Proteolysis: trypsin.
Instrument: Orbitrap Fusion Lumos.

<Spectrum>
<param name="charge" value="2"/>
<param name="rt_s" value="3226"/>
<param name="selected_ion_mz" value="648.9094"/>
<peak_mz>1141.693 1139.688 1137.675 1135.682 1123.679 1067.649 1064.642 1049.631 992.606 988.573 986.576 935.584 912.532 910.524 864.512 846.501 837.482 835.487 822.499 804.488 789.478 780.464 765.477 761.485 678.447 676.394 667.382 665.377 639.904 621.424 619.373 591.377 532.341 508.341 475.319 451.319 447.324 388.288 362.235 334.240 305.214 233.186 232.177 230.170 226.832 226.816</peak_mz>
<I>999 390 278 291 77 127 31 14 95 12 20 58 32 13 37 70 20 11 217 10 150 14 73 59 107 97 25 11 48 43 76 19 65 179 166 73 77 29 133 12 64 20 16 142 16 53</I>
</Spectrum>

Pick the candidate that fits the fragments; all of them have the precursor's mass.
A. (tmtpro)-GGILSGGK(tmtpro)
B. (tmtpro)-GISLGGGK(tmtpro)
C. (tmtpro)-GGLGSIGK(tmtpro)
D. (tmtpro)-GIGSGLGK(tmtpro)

D fits best. Totals of matched b and y ions: 8 for A, 8 for B, 10 for C and 14 for D.

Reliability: 0.99
Fragment matches: y6 at 822.499, y2 at 508.341, b2 at 475.319, b6 at 789.478, b1 at 362.235, y4 at 678.447, b5 at 676.394, a2 at 447.324, b4 at 619.373, y1 at 451.319, y5 at 765.477, b7 at 846.501, b3 at 532.341, cleaved tag at 305.214, a6 at 761.485, y7 at 935.584, parent-18^2 at 639.904, y3 at 621.424, a4 at 591.377, a1 at 334.240, y6-18 at 804.488